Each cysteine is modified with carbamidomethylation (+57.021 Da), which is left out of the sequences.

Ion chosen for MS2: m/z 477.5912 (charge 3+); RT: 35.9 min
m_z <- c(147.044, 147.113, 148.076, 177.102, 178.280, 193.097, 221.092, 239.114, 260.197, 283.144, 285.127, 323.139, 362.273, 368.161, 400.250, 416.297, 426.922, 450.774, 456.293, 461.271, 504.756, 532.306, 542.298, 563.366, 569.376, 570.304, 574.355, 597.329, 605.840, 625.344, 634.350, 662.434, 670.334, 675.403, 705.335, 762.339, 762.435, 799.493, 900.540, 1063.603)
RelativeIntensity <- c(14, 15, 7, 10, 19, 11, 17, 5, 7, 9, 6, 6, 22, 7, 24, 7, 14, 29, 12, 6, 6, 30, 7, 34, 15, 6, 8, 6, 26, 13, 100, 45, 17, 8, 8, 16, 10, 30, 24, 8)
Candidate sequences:
1) YGFYTHVFRLK 99%
PTMs: none
Molecular formula: C71H99N17O15
Explained intensity: 66%
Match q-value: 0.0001
Fragment ions: 147.11: y1, 193.10: a2, 221.09: b2, 239.11: internal TH, 260.20: y2, 368.16: b3, 400.25: y6^2+, 416.30: y3, 450.77: y7^2+, 532.31: y8^2+, 563.37: y4, 597.33: y9-NH3^2+, 605.84: y9^2+, 625.34: y10-H2O^2+, 634.35: y10^2+, 662.43: y5, 799.49: y6, 900.54: y7, 1063.60: y8

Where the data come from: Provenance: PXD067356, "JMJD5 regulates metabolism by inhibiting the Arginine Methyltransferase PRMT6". The study covers Homo sapiens and Mus musculus. Sample details: genotype: JMJD5 wild type. Protease for the digest: trypsin. Instrument: Orbitrap Fusion Lumos, HCD.